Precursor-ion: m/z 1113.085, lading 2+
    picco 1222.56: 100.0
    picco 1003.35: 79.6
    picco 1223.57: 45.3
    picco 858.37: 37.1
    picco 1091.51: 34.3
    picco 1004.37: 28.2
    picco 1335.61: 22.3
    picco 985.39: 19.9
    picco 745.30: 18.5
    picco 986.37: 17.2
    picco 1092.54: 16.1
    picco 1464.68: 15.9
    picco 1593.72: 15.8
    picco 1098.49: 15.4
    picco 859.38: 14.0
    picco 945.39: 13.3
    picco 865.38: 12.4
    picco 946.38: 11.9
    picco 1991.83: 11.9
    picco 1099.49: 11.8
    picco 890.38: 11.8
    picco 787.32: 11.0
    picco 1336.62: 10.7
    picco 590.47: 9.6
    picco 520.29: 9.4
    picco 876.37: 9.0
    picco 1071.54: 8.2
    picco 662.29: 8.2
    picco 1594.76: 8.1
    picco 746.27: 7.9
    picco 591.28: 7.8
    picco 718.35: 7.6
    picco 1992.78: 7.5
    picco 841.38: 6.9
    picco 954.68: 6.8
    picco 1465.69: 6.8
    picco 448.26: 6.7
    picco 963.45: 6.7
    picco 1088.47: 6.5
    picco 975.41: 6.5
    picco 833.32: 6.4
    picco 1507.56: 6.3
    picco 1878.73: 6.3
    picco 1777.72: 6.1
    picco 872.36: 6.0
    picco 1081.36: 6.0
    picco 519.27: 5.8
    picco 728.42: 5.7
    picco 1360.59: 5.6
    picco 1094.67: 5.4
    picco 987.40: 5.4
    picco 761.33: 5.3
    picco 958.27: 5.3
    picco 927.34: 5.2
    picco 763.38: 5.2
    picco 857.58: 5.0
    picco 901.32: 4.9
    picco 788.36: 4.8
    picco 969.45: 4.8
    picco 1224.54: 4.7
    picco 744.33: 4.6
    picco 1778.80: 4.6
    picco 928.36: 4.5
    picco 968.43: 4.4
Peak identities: y4 448.26, y5 519.27, y7 718.35, y8 865.38, y11 1222.56, y12 1335.61, y13 1464.68, y14 1593.72, y16++ 954.68, b6 761.33, b7 890.38, b8 1003.35, b11 1360.59, b12 1507.56, b15 1777.72, b16 1878.73, b17 1991.83, y10-H2O 1091.51, y16-H2O++ 945.39, b6-NH3 744.33, b7-H2O 872.36, b8-H2O 985.39, b9-H2O 1098.49, a8 975.41, a9 1088.47, b8 13C 1004.37, y10-H2O 13C 1092.54, b9-H2O 13C 1099.49, y11 13C 1223.57, y12 13C 1336.62, y13 13C 1465.69, y14 13C 1594.76, b15 13C 1778.80, b17 13C 1992.78
Hits:
1) GIFWQEEIIPFFQAATLSK	confident
Backbone bonds with an ion: 11 of 18
Species: Pisum sativum
Precursor neutral mass: 2224.155 Da

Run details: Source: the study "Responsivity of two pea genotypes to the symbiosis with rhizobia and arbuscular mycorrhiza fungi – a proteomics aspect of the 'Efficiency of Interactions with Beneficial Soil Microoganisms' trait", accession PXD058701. The material is from Lathyrus oleraceus. Sample conditions: strain: k-8274 (cv. Vendevil, highly responsive); material: root; treatment: Rhizobium leguminosarum bv. viciae RCAM 1026 + arbuscular mycorrhizal fungi; time: 4 weeks growth; medium: non-sterile soil. Proteolytic enzyme: trypsin. Acquired on LTQ Orbitrap with CID. Fragment m/z values are accurate only to about 0.5.